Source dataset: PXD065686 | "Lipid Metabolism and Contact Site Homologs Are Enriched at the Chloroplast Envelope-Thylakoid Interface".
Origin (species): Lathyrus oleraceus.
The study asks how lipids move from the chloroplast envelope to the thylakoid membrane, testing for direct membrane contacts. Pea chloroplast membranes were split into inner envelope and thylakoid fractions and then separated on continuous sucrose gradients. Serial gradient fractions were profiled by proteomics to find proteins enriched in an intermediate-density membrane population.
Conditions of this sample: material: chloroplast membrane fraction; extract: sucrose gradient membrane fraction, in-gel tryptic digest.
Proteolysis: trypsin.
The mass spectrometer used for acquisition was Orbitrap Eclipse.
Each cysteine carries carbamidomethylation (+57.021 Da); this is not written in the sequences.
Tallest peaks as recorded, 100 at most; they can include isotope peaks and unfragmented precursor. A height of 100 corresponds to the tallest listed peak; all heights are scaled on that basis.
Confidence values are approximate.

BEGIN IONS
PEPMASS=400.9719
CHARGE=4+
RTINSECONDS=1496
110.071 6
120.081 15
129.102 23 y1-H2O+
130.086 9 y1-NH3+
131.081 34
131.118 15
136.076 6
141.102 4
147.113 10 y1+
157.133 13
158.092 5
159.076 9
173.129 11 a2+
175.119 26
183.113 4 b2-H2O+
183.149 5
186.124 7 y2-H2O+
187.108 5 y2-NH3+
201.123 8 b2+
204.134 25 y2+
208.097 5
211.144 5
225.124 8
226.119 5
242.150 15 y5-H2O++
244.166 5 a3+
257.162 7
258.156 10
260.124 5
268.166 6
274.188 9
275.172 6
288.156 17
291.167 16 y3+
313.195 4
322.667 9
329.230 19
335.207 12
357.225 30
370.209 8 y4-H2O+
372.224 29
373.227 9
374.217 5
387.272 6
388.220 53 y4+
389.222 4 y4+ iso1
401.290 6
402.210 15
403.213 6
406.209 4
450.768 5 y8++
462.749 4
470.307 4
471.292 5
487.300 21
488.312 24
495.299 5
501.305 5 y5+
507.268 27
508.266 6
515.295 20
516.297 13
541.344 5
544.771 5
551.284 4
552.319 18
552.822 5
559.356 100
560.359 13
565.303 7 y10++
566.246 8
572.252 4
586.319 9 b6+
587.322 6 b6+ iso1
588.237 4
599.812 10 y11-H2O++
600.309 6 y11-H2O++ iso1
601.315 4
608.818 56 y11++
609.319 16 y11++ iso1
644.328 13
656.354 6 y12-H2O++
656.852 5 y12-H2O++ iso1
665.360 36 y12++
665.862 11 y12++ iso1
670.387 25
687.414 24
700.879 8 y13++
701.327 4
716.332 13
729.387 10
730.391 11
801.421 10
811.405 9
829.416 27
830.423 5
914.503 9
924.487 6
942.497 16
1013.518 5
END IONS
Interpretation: ISALSNDRDKLPSGK (almost certain)
Modifications: none; Elemental formula: C67H117N21O24; Theoretical neutral mass: 1599.8580 Da; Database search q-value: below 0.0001; Protein: Tripeptidyl-peptidase 2 (KIW84_065364, A0A9D5A9N1); Species: Pisum sativum; Observed mass: 1599.858 Da